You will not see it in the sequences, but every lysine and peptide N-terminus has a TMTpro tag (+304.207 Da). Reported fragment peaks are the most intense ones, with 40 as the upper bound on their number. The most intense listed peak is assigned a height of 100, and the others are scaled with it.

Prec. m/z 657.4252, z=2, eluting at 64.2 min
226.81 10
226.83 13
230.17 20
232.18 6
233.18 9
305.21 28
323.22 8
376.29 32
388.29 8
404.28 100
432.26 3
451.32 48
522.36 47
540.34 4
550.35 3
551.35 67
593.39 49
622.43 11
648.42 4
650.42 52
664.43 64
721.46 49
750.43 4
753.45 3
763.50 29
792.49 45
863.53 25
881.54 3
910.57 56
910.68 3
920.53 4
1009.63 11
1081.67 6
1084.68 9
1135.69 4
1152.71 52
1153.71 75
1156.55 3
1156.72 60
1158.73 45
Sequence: VFVAAAK
How sure: 0.99
Modified residues: only the fixed ones; Theoretical neutral mass: 1312.8364 Da; Share of listed intensity explained: 66%; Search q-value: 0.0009; Source protein: Holliday junction branch migration complex subunit RuvB (ruvB, P61529); Organism: Bdellovibrio bacteriovorus; Precursor neutral mass: 1312.836 Da; Order taken from the database: none
Peak assignments: tag ion 305.21, a1 376.29, b1 404.28, y1 451.32, y2 522.36, b2 551.35, y3 593.39, a3 622.43, p-H2O²⁺ 648.42, b3 650.42, y4 664.43, b4 721.46, y5 763.50, b5 792.49, b6 863.53, y6 910.57

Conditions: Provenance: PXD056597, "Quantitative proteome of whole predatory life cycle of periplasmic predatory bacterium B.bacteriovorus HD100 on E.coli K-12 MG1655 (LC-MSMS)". Origin (species): Bdellovibrio bacteriovorus HD100. Recorded for this sample: strain: HD100 and K-12 MG1655; material: cell pellet; genotype: wild type; medium: Ca/HEPES buffer. Digestion: trypsin. MS instrument: Orbitrap Fusion Lumos.